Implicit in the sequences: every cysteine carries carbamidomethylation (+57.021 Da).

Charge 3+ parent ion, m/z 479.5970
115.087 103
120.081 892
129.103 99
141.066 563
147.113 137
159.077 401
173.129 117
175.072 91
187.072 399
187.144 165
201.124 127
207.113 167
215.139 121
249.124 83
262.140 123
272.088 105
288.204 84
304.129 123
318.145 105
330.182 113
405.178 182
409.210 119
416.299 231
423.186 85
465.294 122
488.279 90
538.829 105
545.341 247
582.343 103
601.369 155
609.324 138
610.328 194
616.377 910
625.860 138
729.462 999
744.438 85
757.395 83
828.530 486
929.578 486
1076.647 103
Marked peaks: 120.081 = imm F, 129.103 = y1-H2O, 147.113 = y1, 159.077 = a2, 173.129 = internal TV-CO, 175.072 = internal SS, 187.072 = b2, 201.124 = internal TV, 249.124 = internal FT, 416.299 = y3, 423.186 = internal SSFT, 465.294 = y8++, 538.829 = y9++, 545.341 = y4, 582.343 = y10++, 616.377 = y5, 625.860 = y11++, 729.462 = y6, 828.530 = y7, 929.578 = y8, 1076.647 = y9
Putative IDs:
#1 ADSSFTVLAELRK: very strong
Modified residues: none
Elemental formula: C63H105N17O21
Explained intensity: 69%
Backbone bonds with an ion: 10 of 12
Protein match: Mucin-5B (MUC5B, Q9HC84)
Protein positions: 456-468
Species: Homo sapiens
Observed mass: 1435.769 Da
Stretches of unproven order: A1-D2, L11-R12

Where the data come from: The sample comes from Homo sapiens. Recorded for this sample: material: stimulated saliva; extract: LysC and trypsin digest; method: nano-LC C18 reversed phase, Q Exactive HF, top12 DDA HCD. Fragmentation: HCD.